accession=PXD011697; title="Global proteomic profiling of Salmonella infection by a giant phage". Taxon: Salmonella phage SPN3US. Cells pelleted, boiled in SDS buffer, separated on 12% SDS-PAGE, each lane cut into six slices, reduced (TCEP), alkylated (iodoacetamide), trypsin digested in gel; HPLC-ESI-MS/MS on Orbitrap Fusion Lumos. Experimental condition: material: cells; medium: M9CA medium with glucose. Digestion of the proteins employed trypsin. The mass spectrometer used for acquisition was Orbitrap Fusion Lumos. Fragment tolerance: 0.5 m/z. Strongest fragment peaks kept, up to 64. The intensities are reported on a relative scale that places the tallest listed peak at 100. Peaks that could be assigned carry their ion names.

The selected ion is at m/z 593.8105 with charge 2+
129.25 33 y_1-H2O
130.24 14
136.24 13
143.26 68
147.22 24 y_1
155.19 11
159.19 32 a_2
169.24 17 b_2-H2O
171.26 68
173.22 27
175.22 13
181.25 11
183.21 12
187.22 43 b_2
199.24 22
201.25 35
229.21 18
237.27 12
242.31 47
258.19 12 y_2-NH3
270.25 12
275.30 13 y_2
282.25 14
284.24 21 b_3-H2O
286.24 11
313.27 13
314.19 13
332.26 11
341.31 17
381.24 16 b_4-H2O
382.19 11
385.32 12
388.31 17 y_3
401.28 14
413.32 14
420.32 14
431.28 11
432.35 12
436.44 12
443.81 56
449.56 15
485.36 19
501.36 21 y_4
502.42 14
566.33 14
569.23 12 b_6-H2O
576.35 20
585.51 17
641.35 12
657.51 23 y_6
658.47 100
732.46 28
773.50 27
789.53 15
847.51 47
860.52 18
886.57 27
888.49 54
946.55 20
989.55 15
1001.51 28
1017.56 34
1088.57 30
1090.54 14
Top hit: EGDPMGVIIQK
Posterior probability: 0.90
Mods: none
Formula: C51H87N13O17S
Monoisotopic mass: 1185.6064 Da
Intensity explained: 19%
Bond coverage: 6 of 10
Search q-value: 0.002
Observed mass: 1185.606 Da
Order not shown by the fragments: E1-G2, D3-M5, G6-V7